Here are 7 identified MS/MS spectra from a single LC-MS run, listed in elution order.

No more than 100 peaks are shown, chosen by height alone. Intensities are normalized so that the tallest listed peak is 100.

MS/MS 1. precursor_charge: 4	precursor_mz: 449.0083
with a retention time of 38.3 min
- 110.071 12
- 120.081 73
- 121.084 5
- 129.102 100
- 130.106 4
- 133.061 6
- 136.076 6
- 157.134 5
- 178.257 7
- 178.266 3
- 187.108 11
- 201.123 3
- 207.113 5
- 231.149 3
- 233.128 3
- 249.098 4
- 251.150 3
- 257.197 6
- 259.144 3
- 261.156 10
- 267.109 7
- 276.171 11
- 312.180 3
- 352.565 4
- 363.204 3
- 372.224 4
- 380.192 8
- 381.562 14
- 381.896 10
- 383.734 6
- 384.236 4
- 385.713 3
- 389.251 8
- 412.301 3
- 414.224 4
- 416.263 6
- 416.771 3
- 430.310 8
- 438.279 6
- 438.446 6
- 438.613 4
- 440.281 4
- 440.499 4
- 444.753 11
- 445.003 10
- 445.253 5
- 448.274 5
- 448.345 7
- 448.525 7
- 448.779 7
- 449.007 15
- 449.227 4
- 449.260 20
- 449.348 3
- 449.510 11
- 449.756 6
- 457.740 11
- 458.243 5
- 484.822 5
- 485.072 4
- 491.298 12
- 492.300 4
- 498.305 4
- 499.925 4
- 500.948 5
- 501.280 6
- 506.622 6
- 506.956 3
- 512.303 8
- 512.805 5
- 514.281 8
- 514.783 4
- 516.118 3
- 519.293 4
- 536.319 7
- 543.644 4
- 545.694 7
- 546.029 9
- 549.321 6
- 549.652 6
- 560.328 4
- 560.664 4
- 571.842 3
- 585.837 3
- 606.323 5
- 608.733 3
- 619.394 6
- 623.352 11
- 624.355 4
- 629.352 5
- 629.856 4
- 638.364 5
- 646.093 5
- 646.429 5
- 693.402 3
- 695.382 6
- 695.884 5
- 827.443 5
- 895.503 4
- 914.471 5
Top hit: FKKSFKLSGFSFKKN
Confidence: 99%
Chemical formula: C87H133N21O20
Mass error: +0.3 ppm
Bonds covered: 14 of 14
Species: Homo sapiens
Precursor neutral mass: 1792.004 Da
Order taken from the database: none
Peak annotations: imm F (120.08) | prec++++ 13C (449.26) | prec++++ (449.01) | b4 (491.30) | prec-NH3++++ (444.75) | b2 (276.17) | y5 (623.35) | y8++ (457.74) | prec++++ 13C2 (449.51) | y2 (261.16) | prec-NH3++++ 13C (445.00) | b9++ (512.30) | y3 (389.25) | y9++ (514.28) | y4 (536.32) | y12++ (695.38) | y1 (133.06) | y13+++ (506.62) | b6++ (383.73) | y14+++ (549.32) | y14+++ 13C (549.65) | int KK (257.20) | y8++ 13C (458.24) | b11++ (629.35) | imm F 13C (121.08) | prec-NH3++++ 13C2 (445.25) | y7 (827.44) | y5-NH3 (606.32) | b9++ 13C (512.81) | y8 (914.47) | b5 (638.36) | y12++ 13C (695.88) | y9++ 13C (514.78) | y7++ (414.22) | y5 13C (624.36) | y4-NH3 (519.29) | b11++ 13C (629.86) | b7++ (440.28) | y3-NH3 (372.22) | b4 13C (492.30) | b6++ 13C (384.24) | b10++ (585.84) | b2-NH3 (259.14) | y6++ (385.71) | y5++ (312.18) | y13+++ 13C (506.96) | int KSF (363.20) | int LS (201.12)

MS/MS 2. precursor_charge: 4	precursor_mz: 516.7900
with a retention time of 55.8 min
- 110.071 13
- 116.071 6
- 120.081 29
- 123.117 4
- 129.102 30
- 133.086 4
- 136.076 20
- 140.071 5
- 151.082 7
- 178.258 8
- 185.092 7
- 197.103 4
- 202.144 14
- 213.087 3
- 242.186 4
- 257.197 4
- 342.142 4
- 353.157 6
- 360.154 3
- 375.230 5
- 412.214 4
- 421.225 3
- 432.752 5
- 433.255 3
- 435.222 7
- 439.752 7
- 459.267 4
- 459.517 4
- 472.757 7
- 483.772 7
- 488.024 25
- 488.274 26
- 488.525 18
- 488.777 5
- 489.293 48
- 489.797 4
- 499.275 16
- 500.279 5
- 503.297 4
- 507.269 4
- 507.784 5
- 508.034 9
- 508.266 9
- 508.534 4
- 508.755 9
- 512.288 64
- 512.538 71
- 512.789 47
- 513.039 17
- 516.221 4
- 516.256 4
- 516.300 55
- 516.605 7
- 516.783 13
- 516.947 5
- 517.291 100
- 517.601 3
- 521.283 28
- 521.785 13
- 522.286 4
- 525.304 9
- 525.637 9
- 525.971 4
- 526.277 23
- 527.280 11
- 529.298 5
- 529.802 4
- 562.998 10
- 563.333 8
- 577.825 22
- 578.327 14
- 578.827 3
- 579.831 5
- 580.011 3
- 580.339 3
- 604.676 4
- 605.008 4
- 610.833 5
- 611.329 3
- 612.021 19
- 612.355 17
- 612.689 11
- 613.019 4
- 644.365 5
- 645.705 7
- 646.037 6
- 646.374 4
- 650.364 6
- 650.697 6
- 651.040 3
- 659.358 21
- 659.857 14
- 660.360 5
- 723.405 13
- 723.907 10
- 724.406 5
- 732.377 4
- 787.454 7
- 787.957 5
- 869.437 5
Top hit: ETFLKKYLYEIARRHP
Confidence: 99%
Chemical formula: C97H150N26O24
Mass error: -0.4 ppm
Bonds covered: 12 of 15
Species: Homo sapiens
Precursor neutral mass: 2063.131 Da
Order taken from the database: I11-R14
Peak annotations: prec-NH3++++ (512.54) | prec-NH3++++ 13C (512.79) | imm F (120.08) | y8++ (521.28) | y9++ (577.83) | y10++ (659.36) | imm Y (136.08) | y14+++ (612.02) | prec-NH3++++ 13C2 (513.04) | y14+++ 13C (612.36) | y9++ 13C (578.33) | y10++ 13C (659.86) | y8++ 13C (521.79) | imm H (110.07) | y11++ (723.41) | y14+++ 13C2 (612.69) | y13+++ (563.00) | y11++ 13C (723.91) | y12+++ 13C (525.64) | y12+++ (525.30) | y13+++ 13C (563.33) | y7++ (439.75) | y12++ (787.45) | y15+++ (645.71) | y15+++ 13C (646.04) | b15+++ (650.36) | b15+++ 13C (650.70) | y1 (116.07) | y6++ (375.23) | y10++ 13C2 (660.36) | y11++ 13C2 (724.41) | y12++ 13C (787.96) | b14+++ (604.68) | y14+++ 13C3 (613.02) | int KK (257.20) | y15+++ 13C2 (646.37) | y14++++ (459.27) | y14++++ 13C (459.52) | y12+++ 13C2 (525.97) | int LK (242.19) | y8++ 13C2 (522.29) | b8-H2O++ (503.30) | b14+++ 13C (605.01) | b2-H2O (213.09) | y9++ 13C2 (578.83) | b3-H2O (360.15)

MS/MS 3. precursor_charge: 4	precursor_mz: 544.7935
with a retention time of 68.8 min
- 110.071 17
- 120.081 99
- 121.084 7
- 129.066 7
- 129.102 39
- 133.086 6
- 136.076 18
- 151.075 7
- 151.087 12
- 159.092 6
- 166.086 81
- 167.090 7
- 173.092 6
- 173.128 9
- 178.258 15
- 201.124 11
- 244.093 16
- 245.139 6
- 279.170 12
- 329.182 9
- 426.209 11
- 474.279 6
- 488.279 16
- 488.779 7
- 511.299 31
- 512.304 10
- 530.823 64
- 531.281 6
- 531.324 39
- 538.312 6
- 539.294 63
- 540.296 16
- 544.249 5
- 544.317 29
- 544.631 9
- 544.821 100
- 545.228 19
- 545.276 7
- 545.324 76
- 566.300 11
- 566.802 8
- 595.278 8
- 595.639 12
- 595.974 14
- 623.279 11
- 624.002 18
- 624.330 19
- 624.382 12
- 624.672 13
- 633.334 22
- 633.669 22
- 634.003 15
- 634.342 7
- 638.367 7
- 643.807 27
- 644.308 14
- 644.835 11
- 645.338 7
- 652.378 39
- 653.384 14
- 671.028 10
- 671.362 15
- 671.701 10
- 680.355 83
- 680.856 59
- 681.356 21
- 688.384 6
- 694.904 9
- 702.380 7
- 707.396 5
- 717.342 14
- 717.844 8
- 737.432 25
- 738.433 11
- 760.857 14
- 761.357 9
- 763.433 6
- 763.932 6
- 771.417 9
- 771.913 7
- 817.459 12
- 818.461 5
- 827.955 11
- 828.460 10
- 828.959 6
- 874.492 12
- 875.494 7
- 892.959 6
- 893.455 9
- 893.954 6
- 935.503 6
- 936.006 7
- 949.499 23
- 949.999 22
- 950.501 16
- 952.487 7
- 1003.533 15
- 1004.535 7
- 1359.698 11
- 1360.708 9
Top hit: AGDIEHPRAIALDPRDGILF
Confidence: 99%
Chemical formula: C97H154N28O29
Mass error: +0.6 ppm
Bonds covered: 9 of 19
Species: Homo sapiens
Precursor neutral mass: 2175.145 Da
Order taken from the database: I4-H6, P7-A11, L12-D13, P14-G17
Peak annotations: imm F (120.08) | b13++ (680.36) | y1 (166.09) | int PRDGI (539.29) | b13++ 13C (680.86) | int PRDGIL (652.38) | b18++ (949.50) | b18+++ 13C (633.67) | b18+++ (633.33) | b18++ 13C (950.00) | b13++ 13C2 (681.36) | imm H (110.07) | b18++ 13C2 (950.50) | b3 (244.09) | int PRDGI 13C (540.30) | b19+++ 13C (671.36) | b18+++ 13C2 (634.00) | b17+++ 13C (595.97) | int PRDGIL 13C (653.38) | y7 (817.46) | y2 (279.17) | b17+++ (595.64) | b6 (623.28) | b11++ (566.30) | b13 (1359.70) | int PRDG (426.21) | b19+++ (671.03) | b19+++ 13C2 (671.70) | b13 13C (1360.71) | b17++ 13C (893.46) | b11++ 13C (566.80) | b2 (129.07) | b18+++ 13C3 (634.34) | y1 13C (167.09) | y19+++ (702.38) | imm F 13C (121.08) | b17++ (892.96) | b17++ 13C2 (893.95) | y7 13C (818.46)

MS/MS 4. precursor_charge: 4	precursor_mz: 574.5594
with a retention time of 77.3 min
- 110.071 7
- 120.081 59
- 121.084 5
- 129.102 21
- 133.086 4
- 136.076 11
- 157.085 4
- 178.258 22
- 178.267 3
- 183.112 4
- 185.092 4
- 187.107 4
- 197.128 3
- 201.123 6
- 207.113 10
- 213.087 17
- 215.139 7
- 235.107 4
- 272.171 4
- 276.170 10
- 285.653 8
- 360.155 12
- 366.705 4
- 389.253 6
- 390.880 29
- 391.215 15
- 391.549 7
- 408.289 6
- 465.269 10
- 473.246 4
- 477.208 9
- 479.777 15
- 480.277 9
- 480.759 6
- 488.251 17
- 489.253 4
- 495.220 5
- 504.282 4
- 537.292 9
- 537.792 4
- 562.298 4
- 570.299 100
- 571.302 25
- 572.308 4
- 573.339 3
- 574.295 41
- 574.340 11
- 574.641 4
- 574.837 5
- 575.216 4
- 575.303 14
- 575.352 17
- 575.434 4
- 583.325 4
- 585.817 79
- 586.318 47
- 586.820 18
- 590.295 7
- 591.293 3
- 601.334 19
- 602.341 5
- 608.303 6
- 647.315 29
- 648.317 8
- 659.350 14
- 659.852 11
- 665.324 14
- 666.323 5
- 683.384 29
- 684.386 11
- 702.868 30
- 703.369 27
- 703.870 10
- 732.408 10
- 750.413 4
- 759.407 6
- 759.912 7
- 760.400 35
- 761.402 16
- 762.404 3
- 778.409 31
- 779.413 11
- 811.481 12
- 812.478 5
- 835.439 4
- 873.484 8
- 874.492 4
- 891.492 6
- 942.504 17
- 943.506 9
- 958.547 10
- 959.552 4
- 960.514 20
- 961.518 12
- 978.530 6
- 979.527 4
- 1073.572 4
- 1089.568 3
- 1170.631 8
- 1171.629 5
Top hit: EIDHIGIISFPDFKIPSNPR
Confidence: 99%
Chemical formula: C106H163N27O30
Mass error: +1.1 ppm
Bonds covered: 14 of 19
Species: Homo sapiens
Precursor neutral mass: 2294.208 Da
Order taken from the database: E1-H4, S17-N18, P19-R20
Peak annotations: y5 (570.30) | y10++ (585.82) | imm F (120.08) | y10++ 13C (586.32) | b7-H2O (760.40) | b7 (778.41) | y12++ (702.87) | b6-H2O (647.32) | y10+++ (390.88) | y6 (683.38) | y12++ 13C (703.37) | y5 13C (571.30) | b9-H2O (960.51) | int PDFKI (601.33) | y10++ 13C2 (586.82) | int PDFK (488.25) | int PD (213.09) | b7-H2O 13C (761.40) | y8++ (479.78) | y10+++ 13C (391.22) | y11++ (659.35) | b6 (665.32) | y7 (811.48) | int FPD (360.16) | b9-H2O 13C (961.52) | b7 13C (779.41) | y6 13C (684.39) | y11++ 13C (659.85) | int FK (276.17) | int SF-CO (207.11) | y8 (958.55) | y12++ 13C2 (703.87) | b4-H2O (477.21) | y8++ 13C (480.28) | y9++ (537.29) | b8-H2O (873.48) | b6-H2O 13C (648.32) | y10 (1170.63) | y5++ (285.65) | b5-H2O (590.30) | y10+++ 13C2 (391.55) | imm H (110.07) | y13++ 13C (759.91) | a2 (215.14) | b9-H2O++ (480.76) | y13++ (759.41) | int FKI (389.25) | b8 (891.49) | int IS (201.12) | b9 (978.53) | b5 (608.30) | b4 (495.22) | b6 13C (666.32) | y7 13C (812.48) | int PDFKI 13C (602.34) | y10 13C (1171.63) | imm F 13C (121.08) | b8-H2O 13C (874.49) | y5 13C2 (572.31) | int DFKI (504.28) | y9 (1073.57) | b9 13C (979.53) | y2 (272.17) | y8 13C (959.55) | a7 (750.41) | int PS (185.09) | y9++ 13C (537.79) | int PDFK 13C (489.25) | y4 (473.25) | int SF (235.11) | int IS-H2O (183.11) | b7-H2O 13C2 (762.40) | b5-H2O 13C (591.29)

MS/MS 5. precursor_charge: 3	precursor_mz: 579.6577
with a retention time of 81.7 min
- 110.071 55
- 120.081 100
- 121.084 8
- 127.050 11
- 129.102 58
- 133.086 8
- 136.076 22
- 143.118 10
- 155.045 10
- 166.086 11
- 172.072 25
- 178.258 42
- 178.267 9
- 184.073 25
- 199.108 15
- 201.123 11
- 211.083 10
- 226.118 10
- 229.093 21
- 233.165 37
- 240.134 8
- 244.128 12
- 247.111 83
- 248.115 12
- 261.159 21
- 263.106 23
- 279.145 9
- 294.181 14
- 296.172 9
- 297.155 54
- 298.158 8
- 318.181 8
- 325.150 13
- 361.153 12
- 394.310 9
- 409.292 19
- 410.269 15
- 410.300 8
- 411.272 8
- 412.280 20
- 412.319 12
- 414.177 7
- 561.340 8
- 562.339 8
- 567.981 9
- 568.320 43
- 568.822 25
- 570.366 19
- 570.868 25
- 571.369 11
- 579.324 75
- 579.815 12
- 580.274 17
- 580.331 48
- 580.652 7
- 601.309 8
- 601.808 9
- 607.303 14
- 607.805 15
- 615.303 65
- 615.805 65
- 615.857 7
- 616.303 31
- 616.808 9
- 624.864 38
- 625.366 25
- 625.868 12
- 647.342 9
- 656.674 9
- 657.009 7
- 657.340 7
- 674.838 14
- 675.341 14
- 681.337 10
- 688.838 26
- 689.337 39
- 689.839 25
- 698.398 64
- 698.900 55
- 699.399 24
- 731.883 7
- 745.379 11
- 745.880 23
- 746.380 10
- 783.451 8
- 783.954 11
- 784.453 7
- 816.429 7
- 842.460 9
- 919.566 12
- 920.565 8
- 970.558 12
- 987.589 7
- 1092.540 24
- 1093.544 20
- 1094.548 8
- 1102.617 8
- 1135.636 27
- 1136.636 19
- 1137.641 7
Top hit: GNGLFLSEGLKLVDKF
Confidence: 99%
Chemical formula: C81H129N19O23
Mass error: +0.2 ppm
Bonds covered: 8 of 15
Species: Homo sapiens
Precursor neutral mass: 1735.951 Da
Order taken from the database: G1-N2, S7-E8, G9-D14
Peak annotations: imm F (120.08) | y12++ (698.40) | y12++ 13C (698.90) | y10++ (568.32) | y11++ (624.86) | y10 (1135.64) | b2 (172.07) | y10++ 13C (568.82) | y11++ 13C (625.37) | y12++ 13C2 (699.40) | b3 (229.09) | y10 13C (1136.64) | y2 (294.18) | b4-NH3 (325.15) | y8 (919.57) | y11++ 13C2 (625.87) | y14++ 13C (783.95) | y1 (166.09) | b2-NH3 (155.05) | b3-H2O (211.08) | y14++ (783.45) | int GLF (318.18) | y8 13C (920.57) | imm F 13C (121.08) | y10 13C2 (1137.64) | y11-H2O++ (615.86) | y14++ 13C2 (784.45)

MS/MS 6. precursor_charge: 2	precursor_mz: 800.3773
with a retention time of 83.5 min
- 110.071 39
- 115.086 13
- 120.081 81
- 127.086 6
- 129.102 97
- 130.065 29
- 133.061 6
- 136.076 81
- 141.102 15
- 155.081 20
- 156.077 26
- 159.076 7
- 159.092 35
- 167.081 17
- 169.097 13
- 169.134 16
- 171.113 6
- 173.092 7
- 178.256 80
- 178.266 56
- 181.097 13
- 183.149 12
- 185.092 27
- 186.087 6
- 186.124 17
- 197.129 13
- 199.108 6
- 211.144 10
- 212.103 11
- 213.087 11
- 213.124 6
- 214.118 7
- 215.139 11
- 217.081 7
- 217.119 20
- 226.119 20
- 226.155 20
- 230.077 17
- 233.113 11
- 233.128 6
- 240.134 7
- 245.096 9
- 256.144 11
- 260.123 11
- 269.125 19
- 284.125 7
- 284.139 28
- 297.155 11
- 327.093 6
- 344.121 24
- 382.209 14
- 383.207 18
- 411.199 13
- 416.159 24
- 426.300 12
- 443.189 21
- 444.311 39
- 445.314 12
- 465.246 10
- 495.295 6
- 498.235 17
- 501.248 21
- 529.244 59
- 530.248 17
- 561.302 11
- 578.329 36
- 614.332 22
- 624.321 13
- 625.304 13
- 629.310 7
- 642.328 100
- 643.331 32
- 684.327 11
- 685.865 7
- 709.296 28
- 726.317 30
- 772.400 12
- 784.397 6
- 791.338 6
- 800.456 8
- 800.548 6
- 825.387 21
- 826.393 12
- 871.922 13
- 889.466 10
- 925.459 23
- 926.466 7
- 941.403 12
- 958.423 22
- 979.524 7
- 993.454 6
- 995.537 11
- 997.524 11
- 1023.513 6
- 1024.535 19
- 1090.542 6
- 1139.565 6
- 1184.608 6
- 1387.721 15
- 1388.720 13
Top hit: M[+15.9949]PGNIIPWVDNNVD
Confidence: 90%
Close rivals: MP[+15.9949]GNIIPWVDNNVD, probability 5%
These differ only in where the modification sits.
Chemical formula: C70H106N18O23S
Mass error: +0.1 ppm
Bonds covered: 8 of 13
Species: Homo sapiens
Precursor neutral mass: 1598.740 Da
Order taken from the database: M1-P2, G3-N4, P7-W8, V13-D14
Peak annotations, taking the likeliest candidate: b6 (642.33) | b5 (529.24) | b6-CH4SO (578.33) | imm W (159.09) | b6 13C (643.33) | int PWVDNN (726.32) | int DNN (344.12) | b4 (416.16) | b8 (925.46) | y8 (958.42) | a6 (614.33) | y4-H2O (443.19) | a5 (501.25) | int PGN (269.13) | b9 (1024.54) | int PWV (383.21) | int PWVD (498.24) | b5 13C (530.25) | int PGNI (382.21) | b6-H2O (624.32) | b6-NH3 (625.30) | b2-CH4SO (181.10) | y8-NH3 (941.40) | y2 (233.11) | b5-CH4SO (465.25) | b2 (245.10) | b8 13C (926.47) | b10 (1139.57) | y10 (1184.61) | int PGNII (495.30)

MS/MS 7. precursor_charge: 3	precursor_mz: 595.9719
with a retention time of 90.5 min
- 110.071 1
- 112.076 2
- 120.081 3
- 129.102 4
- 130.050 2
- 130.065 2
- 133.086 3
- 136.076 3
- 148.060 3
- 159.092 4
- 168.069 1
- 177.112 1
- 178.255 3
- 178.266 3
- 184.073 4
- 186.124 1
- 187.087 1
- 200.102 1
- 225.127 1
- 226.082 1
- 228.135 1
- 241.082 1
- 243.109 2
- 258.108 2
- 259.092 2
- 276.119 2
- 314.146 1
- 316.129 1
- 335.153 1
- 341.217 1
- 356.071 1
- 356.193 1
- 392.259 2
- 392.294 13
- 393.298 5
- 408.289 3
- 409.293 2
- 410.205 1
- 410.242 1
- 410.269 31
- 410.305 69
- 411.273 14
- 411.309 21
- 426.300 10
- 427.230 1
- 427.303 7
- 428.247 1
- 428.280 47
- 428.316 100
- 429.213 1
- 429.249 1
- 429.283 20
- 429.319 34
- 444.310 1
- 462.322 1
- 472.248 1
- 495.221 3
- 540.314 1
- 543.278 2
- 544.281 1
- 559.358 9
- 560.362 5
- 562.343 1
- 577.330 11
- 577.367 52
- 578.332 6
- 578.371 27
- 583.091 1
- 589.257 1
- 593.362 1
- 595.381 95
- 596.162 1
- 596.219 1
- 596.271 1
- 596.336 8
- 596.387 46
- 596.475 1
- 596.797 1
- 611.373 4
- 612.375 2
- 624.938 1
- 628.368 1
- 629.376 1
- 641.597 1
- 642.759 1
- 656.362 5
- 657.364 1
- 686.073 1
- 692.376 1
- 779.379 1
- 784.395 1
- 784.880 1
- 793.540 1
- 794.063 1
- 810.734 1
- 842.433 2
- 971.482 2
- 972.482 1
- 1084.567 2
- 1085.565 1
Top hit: GKEDLIWELLNQAQE
Confidence: 90%
Chemical formula: C79H124N20O27
Mass error: -0.3 ppm
Bonds covered: 9 of 14
Species: Homo sapiens
Precursor neutral mass: 1784.894 Da
Order taken from the database: G1-K2, E3-L5, N11-A13
Peak annotations: b6 (656.36) | imm W (159.09) | y1 (148.06) | b8 (971.48) | b5 (543.28) | y2-NH3 (259.09) | y2-H2O (258.11) | b9 (1084.57) | y1-H2O (130.05) | b7 (842.43) | y2 (276.12) | b8 13C (972.48) | b6 13C (657.36) | b9 13C (1085.57) | b2 (186.12) | a6 (628.37) | b5 13C (544.28) | y5 (589.26)

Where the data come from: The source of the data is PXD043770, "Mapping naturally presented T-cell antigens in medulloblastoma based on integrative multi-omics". The sample was taken from Homo sapiens. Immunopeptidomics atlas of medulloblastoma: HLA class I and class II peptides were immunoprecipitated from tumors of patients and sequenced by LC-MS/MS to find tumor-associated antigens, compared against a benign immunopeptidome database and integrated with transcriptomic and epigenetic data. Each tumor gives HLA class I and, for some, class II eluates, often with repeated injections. Sample conditions: material: brain tumor tissue; clinical group: medulloblastoma; extract: HLA class II immunoprecipitation (Tü39 and L243). Enzyme: none (no digestion step). Fragmentation was carried out by HCD, with Orbitrap Fusion Lumos as the instrument.